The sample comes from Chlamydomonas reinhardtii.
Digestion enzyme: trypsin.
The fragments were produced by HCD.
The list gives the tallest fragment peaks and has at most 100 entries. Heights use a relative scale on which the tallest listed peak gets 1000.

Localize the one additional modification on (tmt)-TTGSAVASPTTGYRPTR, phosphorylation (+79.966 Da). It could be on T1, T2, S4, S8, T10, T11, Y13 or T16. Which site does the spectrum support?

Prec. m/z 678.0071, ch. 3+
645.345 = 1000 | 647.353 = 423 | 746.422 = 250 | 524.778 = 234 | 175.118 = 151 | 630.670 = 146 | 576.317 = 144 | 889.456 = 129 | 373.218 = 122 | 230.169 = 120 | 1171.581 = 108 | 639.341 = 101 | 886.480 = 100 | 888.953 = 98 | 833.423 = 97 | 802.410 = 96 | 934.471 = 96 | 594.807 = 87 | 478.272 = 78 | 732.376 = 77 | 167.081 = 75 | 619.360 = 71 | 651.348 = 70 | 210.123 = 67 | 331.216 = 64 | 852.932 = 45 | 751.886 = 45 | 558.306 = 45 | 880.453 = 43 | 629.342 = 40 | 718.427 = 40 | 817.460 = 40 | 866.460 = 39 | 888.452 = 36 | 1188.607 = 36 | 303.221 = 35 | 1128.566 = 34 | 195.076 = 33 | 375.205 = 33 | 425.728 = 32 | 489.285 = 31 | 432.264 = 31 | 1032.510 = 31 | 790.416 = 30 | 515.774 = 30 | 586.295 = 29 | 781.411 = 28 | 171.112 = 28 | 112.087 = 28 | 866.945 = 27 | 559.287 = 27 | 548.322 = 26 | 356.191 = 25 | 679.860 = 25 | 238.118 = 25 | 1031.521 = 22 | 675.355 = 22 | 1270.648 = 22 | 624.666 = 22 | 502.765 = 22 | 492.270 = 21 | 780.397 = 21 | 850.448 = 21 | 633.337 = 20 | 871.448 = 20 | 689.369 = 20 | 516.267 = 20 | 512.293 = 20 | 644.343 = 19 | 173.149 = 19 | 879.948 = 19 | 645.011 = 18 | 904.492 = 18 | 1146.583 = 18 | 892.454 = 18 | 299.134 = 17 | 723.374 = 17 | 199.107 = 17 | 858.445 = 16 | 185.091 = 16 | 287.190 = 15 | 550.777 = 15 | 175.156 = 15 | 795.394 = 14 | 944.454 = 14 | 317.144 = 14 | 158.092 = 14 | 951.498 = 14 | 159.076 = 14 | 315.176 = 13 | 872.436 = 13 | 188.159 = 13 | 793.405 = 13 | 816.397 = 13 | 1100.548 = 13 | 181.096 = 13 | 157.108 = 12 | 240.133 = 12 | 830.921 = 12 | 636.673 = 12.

S8 carries the modification: (tmt)-TTGSAVAS(ph)PTTGYRPTR. Ion evidence (y9^2 at 524.778 and y8 at 951.498) fits S8, not T10. When tested against y7^2 at 425.728, y9^2 at 524.778 and y7 at 850.448, the placement at S8 holds and the placement at T11 does not. S8 accounts for b4 at 576.317, b5 at 647.353 and b6 at 746.422, which S4 cannot do.

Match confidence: 99%
Peak annotations: 645.345 (precursor-H3PO4^3); 647.353 (b5); 746.422 (b6); 524.778 (y9^2); 175.118 (y1); 576.317 (b4); 373.218 (y3); 230.169 (tag ion); 886.480 (b8-H3PO4); 833.423 (y7-NH3); 802.410 (y16-H3PO4^2); 934.471 (y8-NH3); 594.807 (y11-H3PO4^2); 732.376 (y6-NH3); 619.360 (a5); 331.216 (b1); 751.886 (y15-H3PO4^2); 558.306 (b4-H2O); 880.453 (b16-H3PO4^2); 629.342 (b5-H2O); 718.427 (a6); 817.460 (b7); 1188.607 (y11-H3PO4); 303.221 (a1); 375.205 (y6^2); 425.728 (y7^2); 489.285 (b3); 432.264 (b2); 515.774 (y9-H2O^2); 781.411 (b14-H3PO4^2); 171.112 (internal AV); 112.087 (imm(R-NH3)); 559.287 (y10-H3PO4^2); 548.322 (a4); 356.191 (y3-NH3); 679.860 (y13-H3PO4^2); 1031.521 (y9-NH3); 675.355 (y5-NH3); 850.448 (y7); 516.267 (y9-NH3^2); 512.293 (y4-NH3); 644.343 (y12-H3PO4^2); 723.374 (y14-H3PO4^2); 199.107 (internal PT); 317.144 (internal TGSA); 158.092 (y1-NH3); 951.498 (y8); 159.076 (internal TG); 181.096 (internal PT-H2O); 157.108 (y1-H2O)